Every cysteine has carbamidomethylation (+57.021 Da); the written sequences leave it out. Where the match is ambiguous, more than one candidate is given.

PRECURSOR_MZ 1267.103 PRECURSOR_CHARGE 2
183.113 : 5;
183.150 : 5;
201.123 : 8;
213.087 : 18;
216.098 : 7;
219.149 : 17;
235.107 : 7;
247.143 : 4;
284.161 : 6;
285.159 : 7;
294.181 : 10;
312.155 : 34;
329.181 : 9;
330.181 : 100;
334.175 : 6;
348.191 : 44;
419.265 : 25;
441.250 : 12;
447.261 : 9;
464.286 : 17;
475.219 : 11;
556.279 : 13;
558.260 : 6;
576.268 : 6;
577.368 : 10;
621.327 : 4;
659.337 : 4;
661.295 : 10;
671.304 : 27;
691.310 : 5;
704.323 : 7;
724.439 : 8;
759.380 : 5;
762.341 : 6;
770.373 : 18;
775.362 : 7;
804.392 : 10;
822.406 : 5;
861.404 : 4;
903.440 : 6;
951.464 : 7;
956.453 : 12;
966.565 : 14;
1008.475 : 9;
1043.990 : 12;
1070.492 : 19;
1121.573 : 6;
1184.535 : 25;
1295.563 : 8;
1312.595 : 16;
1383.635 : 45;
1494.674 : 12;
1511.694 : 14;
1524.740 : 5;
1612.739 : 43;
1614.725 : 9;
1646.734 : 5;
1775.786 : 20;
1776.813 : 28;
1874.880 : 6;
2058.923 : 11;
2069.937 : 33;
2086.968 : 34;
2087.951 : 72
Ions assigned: 294.181: y2 +FK, 441.250: y3 +F, 556.279: y4 +D, 671.304: y5 +D, 770.373: y6 +V, 956.453: y7 +W, 1070.492: y8 +N, 1184.535: y9 +N, 1312.595: y10 +Q, 1383.635: y11 +A, 1511.694: y12 +Q, 1612.739: y13 +T, 1874.880: y15 +VY, 2086.968: y17 +PD, 201.123: b2 +IS, 348.191: b3 +F, 447.261: b4 +V, 659.337: b6 +PD, 1295.563: y10-17, 1494.674: y12-17, 2069.937: y17-17, 183.113: b2-18, 330.181: b3-18, 419.265: a4, 213.087: PD internal, 219.149: FV-28 internal, 235.107: SF internal, 247.143: FV internal, 312.155: VPD internal, 334.175: SFV internal, 475.219: PDVY internal, 576.268: PDVYT internal, 704.323: PDVYTQ internal
Proposed peptide: ISFVPDVYTQAQNNWVDDFFK (98%)
Molecular formula: C119H165N27O35
Calculated mass: 2532.1961 Da
Bond coverage: 16 of 20
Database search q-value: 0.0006
Neutral mass: 2532.191 Da

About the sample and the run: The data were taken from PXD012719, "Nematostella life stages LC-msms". The sample comes from Nematostella vectensis. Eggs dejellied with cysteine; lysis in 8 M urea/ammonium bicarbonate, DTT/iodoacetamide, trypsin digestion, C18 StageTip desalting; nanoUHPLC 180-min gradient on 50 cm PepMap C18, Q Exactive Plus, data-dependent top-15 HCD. The protease used was trypsin. The software merged each recognised isotope cluster into one peak at charge 1.